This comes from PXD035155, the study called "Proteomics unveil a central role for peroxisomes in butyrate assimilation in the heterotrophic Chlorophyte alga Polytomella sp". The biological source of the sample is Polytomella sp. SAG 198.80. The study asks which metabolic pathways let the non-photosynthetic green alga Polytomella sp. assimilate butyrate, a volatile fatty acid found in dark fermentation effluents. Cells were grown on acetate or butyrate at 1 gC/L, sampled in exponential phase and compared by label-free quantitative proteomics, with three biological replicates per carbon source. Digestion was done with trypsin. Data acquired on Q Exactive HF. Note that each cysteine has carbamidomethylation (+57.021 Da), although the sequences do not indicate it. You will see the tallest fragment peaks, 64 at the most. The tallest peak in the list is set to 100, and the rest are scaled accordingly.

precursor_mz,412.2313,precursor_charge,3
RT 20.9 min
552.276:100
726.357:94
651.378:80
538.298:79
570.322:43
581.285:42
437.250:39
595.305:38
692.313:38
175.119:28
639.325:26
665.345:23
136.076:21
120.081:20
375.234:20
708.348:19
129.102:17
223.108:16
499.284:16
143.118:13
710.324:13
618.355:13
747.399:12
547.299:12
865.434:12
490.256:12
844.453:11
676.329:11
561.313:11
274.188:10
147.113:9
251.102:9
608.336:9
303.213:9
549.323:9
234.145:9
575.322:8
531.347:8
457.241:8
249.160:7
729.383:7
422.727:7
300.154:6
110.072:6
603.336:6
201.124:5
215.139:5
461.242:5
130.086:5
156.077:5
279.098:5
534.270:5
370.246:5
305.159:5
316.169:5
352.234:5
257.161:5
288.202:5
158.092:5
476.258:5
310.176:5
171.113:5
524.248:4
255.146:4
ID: AGKLEALDYVR
Match probability: 0.99
Mods: none | Formula: C55H91N15O17 | Protein match: Sucrose phosphatase-like domain-containing protein (PPAR00522_LOCUS18702, A0A7S0YPN1) | Location: 433-443
Peak annotations:
552.276:100 y4
726.357:94 ?
651.378:80 ?
538.298:79 ?
570.322:43 b6
581.285:42 ?
437.250:39 y3
595.305:38 ?
692.313:38 ?
175.119:28 y1
639.325:26 ?
665.345:23 ?
136.076:21 immonium Y
120.081:20 b3-H2O(2+)
375.234:20 ?
708.348:19 ?
129.102:17 ?
223.108:16 ?
499.284:16 b5
143.118:13 ?
710.324:13 ?
618.355:13 ?
747.399:12 ?
547.299:12 ?
865.434:12 y7
490.256:12 ?
844.453:11 ?
676.329:11 ?
561.313:11 ?
274.188:10 y2
147.113:9 ?
251.102:9 ?
608.336:9 ?
303.213:9 ?
549.323:9 ?
234.145:9 ?
575.322:8 ?
531.347:8 ?
457.241:8 ?
249.160:7 ?
729.383:7 ?
422.727:7 ?
300.154:6 int. ALD
110.072:6 ?
603.336:6 ?
201.124:5 ?
215.139:5 ?
461.242:5 ?
130.086:5 ?
156.077:5 ?
279.098:5 ?
534.270:5 y4-H2O
370.246:5 b4
305.159:5 ?
316.169:5 ?
352.234:5 b4-H2O
257.161:5 b3
288.202:5 ?
158.092:5 y1-NH3
476.258:5 ?
310.176:5 ?
171.113:5 ?
524.248:4 ?
255.146:4 ?